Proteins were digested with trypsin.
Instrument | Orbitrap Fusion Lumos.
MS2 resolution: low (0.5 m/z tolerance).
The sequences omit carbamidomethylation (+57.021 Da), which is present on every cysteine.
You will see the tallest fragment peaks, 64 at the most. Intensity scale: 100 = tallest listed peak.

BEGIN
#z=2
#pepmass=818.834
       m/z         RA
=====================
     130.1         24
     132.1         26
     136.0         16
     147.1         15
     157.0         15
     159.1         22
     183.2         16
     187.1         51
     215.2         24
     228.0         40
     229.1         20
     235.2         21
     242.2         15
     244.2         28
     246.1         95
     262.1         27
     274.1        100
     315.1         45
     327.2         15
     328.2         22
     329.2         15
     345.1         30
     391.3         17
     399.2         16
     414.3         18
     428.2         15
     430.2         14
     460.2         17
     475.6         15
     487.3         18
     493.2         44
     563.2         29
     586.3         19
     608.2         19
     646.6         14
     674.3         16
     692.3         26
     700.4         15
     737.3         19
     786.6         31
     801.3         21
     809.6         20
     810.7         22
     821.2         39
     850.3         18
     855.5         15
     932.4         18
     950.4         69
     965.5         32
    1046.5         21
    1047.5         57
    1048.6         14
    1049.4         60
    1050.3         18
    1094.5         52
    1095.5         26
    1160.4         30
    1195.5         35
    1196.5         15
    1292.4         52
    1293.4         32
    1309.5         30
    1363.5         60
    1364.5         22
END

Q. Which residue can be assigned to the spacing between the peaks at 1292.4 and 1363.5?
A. Subtraction gives 71.1, which matches the residue mass of alanine (A) (71.0).

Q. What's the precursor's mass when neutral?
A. From (m/z − 1.00728) × 2 we get 1635.653 Da.

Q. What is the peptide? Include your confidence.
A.
1. SWADQVEEEGEDDK (confidence 99%)

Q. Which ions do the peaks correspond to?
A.
147.1  y1
262.1  y2
563.2  y5
692.3  y6
821.2  y7
950.4  y8
475.6  y8^2+
1049.4  y9
1292.4  y11
1363.5  y12
274.1  b2
345.1  b3
460.2  b4
130.1  y1-NH3
244.2  y2-H2O
674.3  y6-H2O
1160.4  y10-NH3
327.2  b3-H2O
246.1  a2
809.6  p-H2O^2+
159.1  W immonium
1050.3  y9 13C
1293.4  y11 13C
1364.5  y12 13C

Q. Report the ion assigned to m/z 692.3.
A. The ion at m/z 692.3 is y6, corresponding to the last 6 residues (EGEDDK), charge 1+.

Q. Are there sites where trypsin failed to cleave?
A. None were missed.

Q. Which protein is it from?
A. Eukaryotic translation initiation factor 3 subunit G (EIF3G, O75821), residues 11 to 24.

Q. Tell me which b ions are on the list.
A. b2, b3 and b4.